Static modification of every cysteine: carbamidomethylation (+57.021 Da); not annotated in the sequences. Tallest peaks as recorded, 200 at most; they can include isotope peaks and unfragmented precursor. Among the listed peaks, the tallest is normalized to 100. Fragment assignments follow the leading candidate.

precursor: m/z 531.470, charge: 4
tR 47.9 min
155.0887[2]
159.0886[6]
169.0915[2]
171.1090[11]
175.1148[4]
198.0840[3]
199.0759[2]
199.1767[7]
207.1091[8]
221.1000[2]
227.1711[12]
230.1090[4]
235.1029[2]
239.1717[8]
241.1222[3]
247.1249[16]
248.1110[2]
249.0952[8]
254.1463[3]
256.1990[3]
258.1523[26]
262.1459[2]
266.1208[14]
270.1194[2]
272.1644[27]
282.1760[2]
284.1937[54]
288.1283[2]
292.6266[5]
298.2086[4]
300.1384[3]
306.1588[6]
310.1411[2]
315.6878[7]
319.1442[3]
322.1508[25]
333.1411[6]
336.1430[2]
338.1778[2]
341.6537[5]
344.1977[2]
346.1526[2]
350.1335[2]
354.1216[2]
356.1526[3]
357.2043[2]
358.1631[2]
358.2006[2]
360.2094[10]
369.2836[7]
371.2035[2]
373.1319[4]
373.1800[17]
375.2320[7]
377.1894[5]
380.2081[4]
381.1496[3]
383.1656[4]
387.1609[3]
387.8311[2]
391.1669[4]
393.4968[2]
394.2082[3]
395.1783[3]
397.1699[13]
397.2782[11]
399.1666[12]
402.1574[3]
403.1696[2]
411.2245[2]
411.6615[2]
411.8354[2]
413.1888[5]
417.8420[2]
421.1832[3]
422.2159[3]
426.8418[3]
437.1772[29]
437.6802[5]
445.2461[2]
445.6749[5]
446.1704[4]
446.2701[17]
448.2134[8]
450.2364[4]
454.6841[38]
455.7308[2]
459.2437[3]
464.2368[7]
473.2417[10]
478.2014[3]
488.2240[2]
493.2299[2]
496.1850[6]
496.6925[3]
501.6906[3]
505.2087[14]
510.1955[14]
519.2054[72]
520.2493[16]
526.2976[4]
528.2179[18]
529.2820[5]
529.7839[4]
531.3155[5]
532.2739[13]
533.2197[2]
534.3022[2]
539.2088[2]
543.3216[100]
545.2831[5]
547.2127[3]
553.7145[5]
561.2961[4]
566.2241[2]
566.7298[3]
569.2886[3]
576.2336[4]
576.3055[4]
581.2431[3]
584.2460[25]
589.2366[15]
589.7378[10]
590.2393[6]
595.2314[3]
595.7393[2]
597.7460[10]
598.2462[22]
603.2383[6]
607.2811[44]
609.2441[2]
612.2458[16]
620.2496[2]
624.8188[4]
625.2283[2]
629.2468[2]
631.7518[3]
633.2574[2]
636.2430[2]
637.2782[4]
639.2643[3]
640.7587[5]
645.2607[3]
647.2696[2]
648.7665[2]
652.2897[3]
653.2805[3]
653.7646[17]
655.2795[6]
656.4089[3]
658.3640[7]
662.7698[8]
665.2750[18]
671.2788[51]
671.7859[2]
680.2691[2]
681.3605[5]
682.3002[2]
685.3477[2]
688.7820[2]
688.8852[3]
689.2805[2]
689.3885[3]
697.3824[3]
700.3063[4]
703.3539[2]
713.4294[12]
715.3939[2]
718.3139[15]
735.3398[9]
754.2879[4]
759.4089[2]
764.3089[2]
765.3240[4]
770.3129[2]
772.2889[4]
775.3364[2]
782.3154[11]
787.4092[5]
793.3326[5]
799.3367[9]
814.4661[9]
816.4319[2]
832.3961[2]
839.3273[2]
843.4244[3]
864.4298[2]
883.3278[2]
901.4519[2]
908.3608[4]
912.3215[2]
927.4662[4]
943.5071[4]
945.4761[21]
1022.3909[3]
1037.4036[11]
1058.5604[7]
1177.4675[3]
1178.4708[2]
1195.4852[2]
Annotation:
- 175.1148: y1 +R
- 322.1508: y2 +M(ox)
- 437.1772: y3 +D
- 584.2460: y4 +F
- 292.6266: y4++
- 671.2788: y5 +S
- 336.1430: y5++
- 799.3367: y6 +Q
- 266.1208: b2 +HQ
- 413.1888: b3 +F
- 528.2179: b4 +D
- 665.2750: b5 +H
- 333.1411: b5++
- 793.3326: b6 +Q
- 397.1699: b6++
- 908.3608: b7 +D
- 454.6841: b7++
- 1037.4036: b8 +E
- 519.2054: b8++
- 612.2458: b9++ +W
- 662.7698: b10++ +T
- 770.3129: b12++ +QS
- 258.1523: y2-CH4SO
- 373.1800: y3-CH4SO
- 520.2493: y4-CH4SO
- 607.2811: y5-CH4SO
- 735.3398: y6-CH4SO
- 782.3154: y6-NH3
- 391.1669: y6-H2O++
- 248.1110: b2-H2O
- 249.0952: b2-NH3
- 395.1783: b3-H2O
- 647.2696: b5-H2O
- 445.6749: b7-H2O++
- 446.1704: b7-NH3++
- 510.1955: b8-H2O++
- 603.2383: b9-H2O++
- 653.7646: b10-H2O++
- 637.2782: a5
- 350.1335: internal SFD
- 373.1319: internal QDE
- 381.1496: internal DHQ
- 159.0886: immonium W
Rank 1: HQFDHQDEWTQSFDM(ox)R 99%
Mods: oxidation on M15; Chemical formula: C91H123N27O31S; Intensity explained: 41%; Bonds covered: 14 of 15; From protein: Major capsid protein (gp32, A9J7B7); Neutral mass: 2121.851 Da; Residues the ladder does not order: H1-Q2

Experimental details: The sample under study is from Pseudomonas phage LUZ19. Protease: trypsin. The measurements were made on impact II.